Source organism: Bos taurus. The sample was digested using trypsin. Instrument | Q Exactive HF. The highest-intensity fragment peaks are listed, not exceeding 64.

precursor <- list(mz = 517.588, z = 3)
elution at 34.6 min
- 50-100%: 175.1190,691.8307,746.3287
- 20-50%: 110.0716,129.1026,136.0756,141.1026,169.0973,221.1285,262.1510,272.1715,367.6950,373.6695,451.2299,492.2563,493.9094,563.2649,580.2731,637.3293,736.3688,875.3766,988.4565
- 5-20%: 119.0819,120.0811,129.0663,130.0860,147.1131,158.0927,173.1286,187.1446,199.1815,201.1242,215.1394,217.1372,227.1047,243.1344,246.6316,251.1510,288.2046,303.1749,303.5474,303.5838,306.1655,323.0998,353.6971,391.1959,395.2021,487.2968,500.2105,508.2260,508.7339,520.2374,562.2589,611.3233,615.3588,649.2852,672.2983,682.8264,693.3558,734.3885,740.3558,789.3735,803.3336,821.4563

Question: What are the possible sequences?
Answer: APSGIHLEPEEESR 0.99

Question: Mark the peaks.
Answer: y(6) = 746.3287, y(12)++ = 691.8307, y(1) = 175.1190, y(6)++ = 373.6695, y(2) = 262.1510, y(13)+++ = 493.9094, a(2) = 141.1026, y(7) = 875.3766, y(9)++ = 563.2649, b(2) = 169.0973, imm(H) = 110.0716, y(8) = 988.4565, int PSGIH = 492.2563, y(4) = 520.2374, y(13)++ = 740.3558, int SGIH = 395.2021, int LE-CO = 215.1394, y(3) = 391.1959, y(5) = 649.2852, y(1)-NH3 = 158.0927, y(12)-H2O++ = 682.8264, int EP = 227.1047, int IH = 251.1510, int LE = 243.1344